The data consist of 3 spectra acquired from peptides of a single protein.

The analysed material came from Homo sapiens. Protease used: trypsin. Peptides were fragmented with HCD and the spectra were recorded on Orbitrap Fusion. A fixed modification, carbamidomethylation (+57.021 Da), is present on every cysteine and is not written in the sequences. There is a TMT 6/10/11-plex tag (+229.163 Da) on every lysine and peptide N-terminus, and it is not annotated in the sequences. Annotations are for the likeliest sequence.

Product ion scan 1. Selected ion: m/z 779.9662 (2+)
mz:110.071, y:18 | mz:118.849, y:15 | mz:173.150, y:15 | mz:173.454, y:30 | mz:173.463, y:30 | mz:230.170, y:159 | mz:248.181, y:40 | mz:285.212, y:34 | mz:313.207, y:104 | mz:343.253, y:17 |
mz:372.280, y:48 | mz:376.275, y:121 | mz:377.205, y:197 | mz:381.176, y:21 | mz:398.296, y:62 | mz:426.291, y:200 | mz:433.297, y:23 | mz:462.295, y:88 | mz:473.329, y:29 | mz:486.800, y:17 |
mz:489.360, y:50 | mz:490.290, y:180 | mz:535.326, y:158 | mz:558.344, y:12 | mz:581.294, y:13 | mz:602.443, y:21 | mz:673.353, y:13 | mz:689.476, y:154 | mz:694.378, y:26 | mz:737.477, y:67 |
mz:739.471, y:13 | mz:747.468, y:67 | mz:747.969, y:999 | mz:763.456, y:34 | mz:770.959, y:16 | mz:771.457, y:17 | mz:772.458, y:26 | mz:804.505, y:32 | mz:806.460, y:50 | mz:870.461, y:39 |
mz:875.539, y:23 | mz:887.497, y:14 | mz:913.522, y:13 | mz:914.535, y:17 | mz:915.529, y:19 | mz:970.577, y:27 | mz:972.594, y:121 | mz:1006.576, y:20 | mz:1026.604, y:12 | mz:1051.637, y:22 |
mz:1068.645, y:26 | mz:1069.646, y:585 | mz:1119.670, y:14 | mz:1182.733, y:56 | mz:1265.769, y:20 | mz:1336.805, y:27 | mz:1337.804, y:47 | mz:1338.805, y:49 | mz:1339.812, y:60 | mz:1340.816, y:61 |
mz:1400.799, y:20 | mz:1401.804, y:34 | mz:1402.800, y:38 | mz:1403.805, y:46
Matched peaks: 376.275 -> y1 +K, 489.360 -> y2 +L, 602.443 -> y3 +L, 689.476 -> y4 +S, 804.505 -> y5 +D, 875.539 -> y6 +A, 972.594 -> y7 +P, 486.800 -> y7++, 1069.646 -> y8 +P, 535.326 -> y8++, 1182.733 -> y9 +I, 377.205 -> b1 +M[Oxidation], 490.290 -> b2 +I, 870.461 -> b6, 1051.637 -> y8-H2O, 426.291 -> b2-CH4SO, 806.460 -> b6-CH4SO, 1006.576 -> b8-CH4SO, 462.295 -> a2, 747.969 -> p-CH4SO++, 770.959 -> p-H2O++, 771.457 -> p-NH3++, 381.176 -> internal-PPAD, 581.294 -> internal-PPADSL, 230.170 -> cleaved tag
Hits:
1) M[Oxidation]IPPADSLLK - almost certain, 99%

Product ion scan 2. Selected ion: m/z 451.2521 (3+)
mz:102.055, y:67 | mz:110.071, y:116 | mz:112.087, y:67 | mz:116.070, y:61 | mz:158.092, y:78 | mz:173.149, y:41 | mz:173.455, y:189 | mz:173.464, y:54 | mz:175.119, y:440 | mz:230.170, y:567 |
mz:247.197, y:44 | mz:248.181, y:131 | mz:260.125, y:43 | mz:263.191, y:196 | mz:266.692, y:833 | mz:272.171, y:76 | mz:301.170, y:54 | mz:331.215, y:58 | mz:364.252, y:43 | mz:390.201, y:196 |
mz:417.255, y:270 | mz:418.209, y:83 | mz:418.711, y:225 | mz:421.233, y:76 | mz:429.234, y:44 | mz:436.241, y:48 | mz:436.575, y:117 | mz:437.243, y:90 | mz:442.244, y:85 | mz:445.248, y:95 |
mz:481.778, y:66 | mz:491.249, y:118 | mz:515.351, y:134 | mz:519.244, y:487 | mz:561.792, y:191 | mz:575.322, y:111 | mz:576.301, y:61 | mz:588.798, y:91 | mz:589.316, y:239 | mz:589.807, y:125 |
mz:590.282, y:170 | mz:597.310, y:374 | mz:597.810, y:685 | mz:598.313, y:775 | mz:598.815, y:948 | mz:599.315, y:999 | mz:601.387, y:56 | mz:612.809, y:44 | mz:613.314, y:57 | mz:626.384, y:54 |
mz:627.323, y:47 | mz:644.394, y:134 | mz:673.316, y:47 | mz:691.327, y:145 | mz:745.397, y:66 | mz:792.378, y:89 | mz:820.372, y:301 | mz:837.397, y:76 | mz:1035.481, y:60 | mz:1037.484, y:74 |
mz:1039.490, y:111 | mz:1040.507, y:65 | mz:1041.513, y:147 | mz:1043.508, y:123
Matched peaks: 175.119 -> y1 +R, 266.692 -> y2++ +K, 331.215 -> y3++ +E, 417.255 -> y5++ +AT, 481.778 -> y6++ +E, 390.201 -> b1 +C, 519.244 -> b2 +E, 590.282 -> b3 +A, 691.327 -> b4 +T, 820.372 -> b5 +E, 589.316 -> b6++ +K, 158.092 -> y1-NH3, 515.351 -> y2-NH3, 644.394 -> y3-NH3, 673.316 -> b4-H2O, 491.249 -> a2, 792.378 -> a5, 445.248 -> p-H2O+++, 102.055 -> E immonium, 112.087 -> R-NH3 immonium, 230.170 -> cleaved tag
Hits:
1) CEATEKR - almost certain, 99%

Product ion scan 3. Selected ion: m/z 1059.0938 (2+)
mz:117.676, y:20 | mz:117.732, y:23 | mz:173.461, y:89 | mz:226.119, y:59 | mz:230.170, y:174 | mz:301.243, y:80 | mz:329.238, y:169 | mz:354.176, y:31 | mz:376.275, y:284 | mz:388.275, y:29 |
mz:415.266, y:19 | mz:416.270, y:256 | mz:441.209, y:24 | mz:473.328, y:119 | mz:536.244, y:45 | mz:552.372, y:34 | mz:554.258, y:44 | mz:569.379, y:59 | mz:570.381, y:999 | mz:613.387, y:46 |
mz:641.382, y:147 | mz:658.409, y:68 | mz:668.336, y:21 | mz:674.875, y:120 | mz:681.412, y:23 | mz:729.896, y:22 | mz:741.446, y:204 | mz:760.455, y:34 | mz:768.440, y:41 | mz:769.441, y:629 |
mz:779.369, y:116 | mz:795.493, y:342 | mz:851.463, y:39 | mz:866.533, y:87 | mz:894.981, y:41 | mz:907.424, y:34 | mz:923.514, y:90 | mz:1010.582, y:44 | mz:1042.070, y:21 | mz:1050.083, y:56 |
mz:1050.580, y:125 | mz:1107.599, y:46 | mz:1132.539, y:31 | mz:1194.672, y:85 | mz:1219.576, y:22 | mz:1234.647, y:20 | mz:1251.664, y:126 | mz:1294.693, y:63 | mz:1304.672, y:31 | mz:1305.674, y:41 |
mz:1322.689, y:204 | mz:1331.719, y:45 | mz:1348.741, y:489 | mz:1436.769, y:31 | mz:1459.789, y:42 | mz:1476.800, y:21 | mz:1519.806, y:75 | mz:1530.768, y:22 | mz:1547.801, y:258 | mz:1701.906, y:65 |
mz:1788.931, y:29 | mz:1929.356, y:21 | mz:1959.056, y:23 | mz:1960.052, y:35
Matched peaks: 376.275 -> y1 +K, 473.328 -> y2 +P, 570.381 -> y3 +P, 795.493 -> y5 +PQ, 866.533 -> y6 +A, 1010.582 -> y8 +GS, 1194.672 -> y10 +PS, 1348.741 -> y12 +PG, 674.875 -> y12++, 1476.800 -> y13 +Q, 1701.906 -> y15 +PQ, 851.463 -> y15++, 1788.931 -> y16 +S, 894.981 -> y16++, 329.238 -> b1 +V, 416.270 -> b2 +S, 641.382 -> b4 +PQ, 769.441 -> b5 +Q, 923.514 -> b7 +PG, 1107.599 -> b9 +PS, 1322.689 -> b12 +GSA, 1547.801 -> b14 +PQ, 552.372 -> y3-H2O, 681.412 -> y4-NH3, 1331.719 -> y12-NH3, 729.896 -> y13-H2O++, 1304.672 -> b12-H2O, 1305.674 -> b12-NH3, 1530.768 -> b14-NH3, 301.243 -> a1, 388.275 -> a2, 613.387 -> a4, 741.446 -> a5, 1294.693 -> a12, 1519.806 -> a14, 1050.083 -> p-H2O++, 1050.580 -> p-NH3++, 226.119 -> internal-PQ, 354.176 -> internal-PQQ, 441.209 -> internal-SPQQ, 230.170 -> cleaved tag
Hits:
1) VSPQQPGPSGSAPQPPK - almost certain, 99%

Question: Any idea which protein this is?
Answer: Axonemal dynein light intermediate polypeptide 1 (DNALI1, O14645).

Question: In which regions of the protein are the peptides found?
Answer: MIPPADSLLK (1-10), VSPQQPGPSGSAPQPPK (33-49), CEATEKR (214-220).

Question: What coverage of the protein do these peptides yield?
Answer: 34 out of 258 residues (13%).